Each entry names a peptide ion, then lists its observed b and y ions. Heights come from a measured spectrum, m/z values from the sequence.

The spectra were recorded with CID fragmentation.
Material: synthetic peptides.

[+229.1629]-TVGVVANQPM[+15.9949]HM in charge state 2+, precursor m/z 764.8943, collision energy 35
287.1172	15	y2
331.2179	4	b1
430.2863	5	b2
434.1526	2	y3
487.3078	6	b3
531.2054	29	y4
586.3762	18	b4
659.2640	2	y5
685.4446	24	b5
690.3688	48	b11++
773.3069	3	y6
844.3440	8	y7
870.5247	19	b7
943.4124	7	y8
998.5832	100	b8
1042.4808	1	y9
1095.6360	1	b9
1099.5023	5	y10
1198.5707	3	y11
1242.6714	17	b10

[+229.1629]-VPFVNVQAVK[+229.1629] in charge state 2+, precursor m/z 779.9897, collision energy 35
329.2386	34	b1
376.2757	13	y1
475.3441	9	y2
546.3813	12	y3
573.3598	5	b3
615.8740	10	y9++
672.4282	7	b4
674.4398	13	y4
773.5082	3	y5
786.4711	3	b5
885.5396	5	b6
887.5512	15	y6
986.6196	5	y7
1013.5981	5	b7
1084.6353	6	b8
1133.6880	2	y8
1183.7036	8	b9
1230.7407	100	y9

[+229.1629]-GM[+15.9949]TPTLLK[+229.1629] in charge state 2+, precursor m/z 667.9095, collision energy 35
287.1917	6	b1
376.2757	41	y1
434.2271	10	b2
489.3598	24	y2
535.2748	23	b3
602.4438	14	y3
703.4915	5	y4
733.3752	6	b5
800.5443	100	y5
846.4592	16	b6
901.5920	18	y6
959.5433	26	b7
1048.6274	5	y7

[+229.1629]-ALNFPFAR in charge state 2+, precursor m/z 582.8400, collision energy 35
175.1190	13	y1
246.1561	3	y2
301.2073	29	b1
376.1979	2	y6++
393.2245	2	y3
414.2914	19	b2
490.2773	25	y4
528.3343	48	b3
637.3456	17	y5
675.4027	100	b4
751.3886	26	y6
772.4555	3	b5
864.4727	39	y7
919.5239	35	b6
990.5610	40	b7

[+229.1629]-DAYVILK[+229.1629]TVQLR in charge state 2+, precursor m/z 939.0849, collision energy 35
345.1971	10	b1
416.2616	13	y3
515.3300	3	y4
543.8635	2	y7++
579.2976	23	b3
600.4055	4	y8++
616.3777	8	y5
631.3997	5	b7++
649.9397	3	y9++
678.3660	22	b4
681.9235	6	b8++
731.4714	9	y10++
766.9899	100	y11++
791.4501	17	b5
795.4870	19	b10++
852.0290	8	b11++
904.5341	8	b6
973.6356	16	y6
1086.7196	24	y7
1199.8037	26	y8
1261.7920	7	b7
1298.8721	14	y9
1362.8397	2	b8
1461.9354	9	y10
1532.9725	9	y11
1589.9667	4	b10
1703.0508	6	b11

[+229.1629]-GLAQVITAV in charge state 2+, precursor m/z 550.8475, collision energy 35
290.1711	33	y3
403.2551	11	y4
698.4398	22	b5
811.5239	100	b6
912.5716	33	b7

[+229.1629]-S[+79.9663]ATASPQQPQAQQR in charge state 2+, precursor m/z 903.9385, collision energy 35
727.3846	6	y6
855.4431	100	y7
1080.5544	9	y9
1167.5865	3	y10
1238.6237	1	y11

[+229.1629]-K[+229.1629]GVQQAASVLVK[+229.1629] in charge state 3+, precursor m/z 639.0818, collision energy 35
322.7284	4	b2++
372.2626	7	b3++
376.2757	36	y1
423.2865	1	y6++
436.2919	19	b4++
475.3441	61	y2
500.3212	44	b5++
522.8344	1	y8++
535.8398	76	b6++
571.3583	100	b7++
587.4281	6	b1
588.4282	73	y3
614.8743	69	b8++
664.4086	46	b9++
664.9086	27	y11++
687.4966	20	y4
720.9506	84	b10++
743.5180	4	b3
770.4848	20	b11++
774.5287	41	y5
845.5658	22	y6
871.5765	10	b4
916.6029	12	y7
999.6351	1	b5
1044.6615	4	y8
1172.7201	2	y9
1327.8098	1	b9
1328.8099	1	y11

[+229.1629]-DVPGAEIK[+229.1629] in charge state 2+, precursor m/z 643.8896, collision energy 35
345.1971	61	b1
376.2757	15	y1
422.2605	2	y6++
444.2656	48	b2
471.7947	1	y7++
489.3598	18	y2
541.3184	2	b3
598.3398	3	b4
618.4024	6	y3
669.3769	4	b5
689.4395	3	y4
746.4610	7	y5
798.4195	15	b6
843.5137	100	y6
911.5035	5	b7
942.5822	13	y7

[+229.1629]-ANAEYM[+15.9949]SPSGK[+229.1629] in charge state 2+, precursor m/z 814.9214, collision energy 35
301.2073	16	b1
376.2757	16	y1
415.2502	28	b2
426.2284	2	y6++
433.2972	18	y2
486.2874	14	b3
507.7600	2	y7++
520.3292	7	y3
572.2813	7	y8++
607.7999	1	y9++
615.3300	63	b4
617.3820	100	y4
704.4140	54	y5
778.3933	47	b5
851.4494	14	y6
925.4287	23	b6
1012.4607	34	b7
1014.5128	37	y7
1109.5134	2	b8
1143.5553	10	y8
1196.5455	5	b9
1214.5924	13	y9
1253.5670	6	b10
1328.6354	7	y10

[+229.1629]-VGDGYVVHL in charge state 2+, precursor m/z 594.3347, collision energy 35
269.1608	31	y2
329.2386	1	b1
368.2292	7	y3
467.2976	2	y4
501.2870	20	b3
528.7874	96	b8++
558.3085	1	b4
687.3824	11	y6
721.3718	12	b5
820.4402	40	b6
859.4308	1	y8
919.5087	100	b7